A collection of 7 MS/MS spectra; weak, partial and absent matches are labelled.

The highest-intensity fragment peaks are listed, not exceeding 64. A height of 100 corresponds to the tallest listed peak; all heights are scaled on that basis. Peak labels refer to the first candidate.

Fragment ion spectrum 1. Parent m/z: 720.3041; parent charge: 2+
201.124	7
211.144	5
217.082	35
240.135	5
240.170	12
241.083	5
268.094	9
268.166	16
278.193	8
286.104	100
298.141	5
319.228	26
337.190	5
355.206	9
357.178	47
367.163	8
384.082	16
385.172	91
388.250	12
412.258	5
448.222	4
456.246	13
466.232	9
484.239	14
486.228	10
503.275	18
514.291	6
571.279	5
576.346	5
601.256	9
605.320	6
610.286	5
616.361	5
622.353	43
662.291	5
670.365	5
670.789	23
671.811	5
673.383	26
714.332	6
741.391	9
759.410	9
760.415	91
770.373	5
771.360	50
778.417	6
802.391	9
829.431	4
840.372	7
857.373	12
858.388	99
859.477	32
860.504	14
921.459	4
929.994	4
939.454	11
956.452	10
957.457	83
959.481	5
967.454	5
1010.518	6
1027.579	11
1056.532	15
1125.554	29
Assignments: 286.104 (b3-H3PO4), 858.388 (y8), 385.172 (b4-H3PO4), 760.415 (y8-H3PO4), 957.457 (y9), 771.360 (y7), 217.082 (b2), 859.477 (y9-H3PO4), 1125.554 (y11-H3PO4), 319.228 (y3), 673.383 (y7-H3PO4), 503.275 (y5-H3PO4), 384.082 (b3), 1056.532 (y10), 484.239 (b5-H3PO4), 388.250 (y4-H3PO4), 939.454 (y9-H2O), 486.228 (y4), 741.391 (b8-H3PO4), 601.256 (y5), 840.372 (y8-H2O), 714.332 (y6), 337.190 (y7-H3PO4^2+), 616.361 (y6-H3PO4), 571.279 (b6-H3PO4)
Possible sequences:
- SES[Phospho]VVSGLDS[Phospho]PAK[Label:2H(4)], 98%
Monoisotopic mass: 1438.5932 Da
Share of listed intensity explained: 69%
Bond coverage: 9 of 12

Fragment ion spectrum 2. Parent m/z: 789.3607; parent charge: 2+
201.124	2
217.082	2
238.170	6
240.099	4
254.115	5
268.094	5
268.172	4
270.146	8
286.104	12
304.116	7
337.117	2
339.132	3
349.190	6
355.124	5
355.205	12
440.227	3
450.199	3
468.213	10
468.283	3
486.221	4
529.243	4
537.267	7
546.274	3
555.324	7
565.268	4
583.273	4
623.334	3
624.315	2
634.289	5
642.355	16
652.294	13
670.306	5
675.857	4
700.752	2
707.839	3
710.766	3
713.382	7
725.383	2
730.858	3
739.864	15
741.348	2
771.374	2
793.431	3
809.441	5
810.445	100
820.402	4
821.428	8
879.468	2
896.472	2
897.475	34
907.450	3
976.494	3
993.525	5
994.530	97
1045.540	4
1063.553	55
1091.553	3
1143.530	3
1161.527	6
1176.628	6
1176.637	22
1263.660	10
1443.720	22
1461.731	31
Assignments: 810.445 (y8), 994.530 (y10), 1063.553 (y11-H3PO4), 897.475 (y9), 642.355 (y6), 355.205 (y3), 286.104 (b3-H2O), 1263.660 (y13-H3PO4), 555.324 (y5), 713.382 (y7), 304.116 (b3), 1176.628 (y12-H3PO4), 1161.527 (y11), 670.306 (b7-H3PO4), 675.857 (y14-H3PO4^2+), 486.221 (b5-H3PO4), 583.273 (b6-H3PO4), 268.172 (y2), 468.283 (y4), 1143.530 (y11-H2O), 217.082 (b2), 879.468 (y9-H2O), 201.124 (int SL)
Possible sequences:
- ESSLS[Phospho]PSPASSISSR[Label:13C(6)], 99%
Monoisotopic mass: 1576.7077 Da
Share of listed intensity explained: 62%
Bond coverage: 12 of 14

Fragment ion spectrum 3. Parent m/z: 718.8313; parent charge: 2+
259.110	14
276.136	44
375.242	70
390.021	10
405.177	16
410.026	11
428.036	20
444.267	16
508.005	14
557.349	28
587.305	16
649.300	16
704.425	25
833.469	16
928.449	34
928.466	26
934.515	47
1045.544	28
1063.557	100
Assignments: 1063.557 (y9-H3PO4), 375.242 (y3), 934.515 (y8-H3PO4), 276.136 (b2), 557.349 (y5-H3PO4), 704.425 (y6-H3PO4), 833.469 (y7-H3PO4), 405.177 (b3), 444.267 (y4-H3PO4), 259.110 (b2-NH3)
Possible sequences:
- FQETEFLS[Phospho]PPR[Label:13C(6)], 65%
- something unlisted, 35%

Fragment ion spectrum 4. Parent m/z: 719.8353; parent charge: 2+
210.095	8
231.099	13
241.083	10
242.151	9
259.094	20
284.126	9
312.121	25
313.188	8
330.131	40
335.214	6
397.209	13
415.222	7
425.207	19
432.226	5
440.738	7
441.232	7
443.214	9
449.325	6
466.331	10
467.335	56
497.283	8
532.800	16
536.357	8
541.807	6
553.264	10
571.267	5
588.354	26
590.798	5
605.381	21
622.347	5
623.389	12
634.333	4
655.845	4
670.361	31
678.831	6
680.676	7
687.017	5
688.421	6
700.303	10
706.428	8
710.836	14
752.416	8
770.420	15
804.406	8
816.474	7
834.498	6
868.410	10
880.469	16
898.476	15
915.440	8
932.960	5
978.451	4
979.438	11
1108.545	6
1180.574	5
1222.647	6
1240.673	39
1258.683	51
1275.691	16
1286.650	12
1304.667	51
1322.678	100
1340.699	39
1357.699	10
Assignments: 467.335 (y4), 330.131 (b3), 312.121 (b3-H2O), 259.094 (b2), 425.207 (b4-H2O), 898.476 (y8-H3PO4), 770.420 (y7-H3PO4), 710.836 (prec-H2O^2+), 231.099 (a2), 623.389 (y6-H3PO4), 979.438 (y8-NH3), 700.303 (b6-H2O), 868.410 (y7), 553.264 (b5-H2O), 241.083 (b2-H2O), 443.214 (b4), 804.406 (y7-CH4SO), 536.357 (y5-H3PO4), 313.188 (int ALQ), 415.222 (a4), 449.325 (y4-H2O), 541.807 (y10-H3PO4^2+), 1180.574 (y10), 571.267 (b5), 590.798 (y10^2+), 978.451 (y8-H2O), 634.333 (y5)
Possible sequences:
- EEALQM[Oxidation]SS[Phospho]PGR[Label:13C(6)]K[Label:2H(4)], 99%
Monoisotopic mass: 1437.6568 Da
Share of listed intensity explained: 37%
Bond coverage: 6 of 11

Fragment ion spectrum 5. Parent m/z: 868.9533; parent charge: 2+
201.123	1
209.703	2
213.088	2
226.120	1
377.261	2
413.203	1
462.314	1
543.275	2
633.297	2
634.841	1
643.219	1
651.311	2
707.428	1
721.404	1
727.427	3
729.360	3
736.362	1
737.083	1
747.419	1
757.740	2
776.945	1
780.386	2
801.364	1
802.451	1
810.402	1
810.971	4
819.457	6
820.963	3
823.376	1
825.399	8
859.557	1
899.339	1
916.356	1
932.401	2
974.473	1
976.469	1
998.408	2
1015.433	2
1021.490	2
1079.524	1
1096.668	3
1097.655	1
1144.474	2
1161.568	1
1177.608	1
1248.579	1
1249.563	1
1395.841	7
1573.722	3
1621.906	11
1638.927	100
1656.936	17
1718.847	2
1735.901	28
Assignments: 1395.841 (y13-H3PO4), 1096.668 (y11-H3PO4), 543.275 (b4), 780.386 (b7-H3PO4), 932.401 (b8-NH3), 859.557 (y8), 1161.568 (b10), 747.419 (y13^2+), 462.314 (y4), 1177.608 (b11-H3PO4)
Possible sequences:
- NEHR[Label:13C(6)]PAS[Phospho]ALVNPLAR[Label:13C(6)], 85%
- something unlisted, 15%
Monoisotopic mass: 1735.8922 Da
Share of listed intensity explained: 9%
Bond coverage: 5 of 14

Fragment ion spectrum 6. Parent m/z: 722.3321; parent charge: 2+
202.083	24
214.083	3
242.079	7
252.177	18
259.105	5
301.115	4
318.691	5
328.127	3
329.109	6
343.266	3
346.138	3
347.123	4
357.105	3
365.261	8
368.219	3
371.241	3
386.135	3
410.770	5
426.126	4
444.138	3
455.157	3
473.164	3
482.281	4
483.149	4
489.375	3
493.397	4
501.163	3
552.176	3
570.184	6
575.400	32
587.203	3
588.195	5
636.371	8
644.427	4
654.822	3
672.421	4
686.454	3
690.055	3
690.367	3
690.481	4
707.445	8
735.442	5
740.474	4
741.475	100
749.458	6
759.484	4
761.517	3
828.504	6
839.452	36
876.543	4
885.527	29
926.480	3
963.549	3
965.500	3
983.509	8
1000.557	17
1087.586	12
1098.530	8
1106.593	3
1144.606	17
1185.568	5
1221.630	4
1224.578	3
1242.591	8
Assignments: 741.475 (y7-H3PO4), 839.452 (y7), 575.400 (y5), 885.527 (y9-H3PO4), 202.083 (b2), 252.177 (y2), 1000.557 (y10-H3PO4), 1144.606 (y12-H3PO4), 1087.586 (y11-H3PO4), 983.509 (y9), 1242.591 (y12), 365.261 (y3), 1098.530 (y10), 242.079 (b3-NH3), 329.109 (b4-NH3), 828.504 (y8-H3PO4), 588.195 (b7-NH3), 1185.568 (y11), 259.105 (b3), 347.123 (int SGSD), 644.427 (y6-H3PO4), 965.500 (y9-H2O), 926.480 (y8), 346.138 (b4), 501.163 (b6-NH3), 587.203 (b7-H2O), 444.138 (b5-NH3), 1224.578 (y12-H2O), 371.241 (y7-H3PO4^2+), 328.127 (b4-H2O)
Possible sequences:
- NSGSDGSPS[Phospho]PLLAR[Label:13C(6)], 99%
Monoisotopic mass: 1442.6498 Da
Share of listed intensity explained: 74%
Bond coverage: 9 of 13

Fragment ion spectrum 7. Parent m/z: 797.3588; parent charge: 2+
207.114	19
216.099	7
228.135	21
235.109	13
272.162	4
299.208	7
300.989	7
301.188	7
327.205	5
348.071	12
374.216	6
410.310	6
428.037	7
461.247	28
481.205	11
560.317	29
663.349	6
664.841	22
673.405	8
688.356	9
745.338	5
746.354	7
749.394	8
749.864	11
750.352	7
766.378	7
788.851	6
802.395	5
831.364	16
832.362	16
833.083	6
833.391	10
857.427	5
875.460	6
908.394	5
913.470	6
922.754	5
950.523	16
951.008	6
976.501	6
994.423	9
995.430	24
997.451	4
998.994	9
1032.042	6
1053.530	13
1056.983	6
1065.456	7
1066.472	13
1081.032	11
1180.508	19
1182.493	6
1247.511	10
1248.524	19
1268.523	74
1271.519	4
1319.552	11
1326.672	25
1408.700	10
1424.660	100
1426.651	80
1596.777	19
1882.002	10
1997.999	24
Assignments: 228.135 (b3), 1180.508 (y10), 832.362 (y7 isotope), 831.364 (y7), 994.423 (y8), 1065.456 (y9), 299.208 (a4), 788.851 (prec-NH3^2+), 327.205 (b4)
Possible sequences:
- GGLVSDAYGEDDFSR[Label:13C(6)], 85%
- something unlisted, 15%
Monoisotopic mass: 1592.7050 Da
Share of listed intensity explained: 12%
Bond coverage: 6 of 14

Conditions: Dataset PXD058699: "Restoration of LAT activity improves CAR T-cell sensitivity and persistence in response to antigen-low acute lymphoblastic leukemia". The biological material was derived from Homo sapiens. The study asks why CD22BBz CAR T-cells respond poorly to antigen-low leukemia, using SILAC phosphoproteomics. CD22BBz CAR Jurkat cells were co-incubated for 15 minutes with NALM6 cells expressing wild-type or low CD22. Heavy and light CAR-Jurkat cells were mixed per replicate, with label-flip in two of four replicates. For digestion, trypsin was used. Data acquired on Q Exactive HF-X. The software merged each recognised isotope cluster into one peak at charge 1.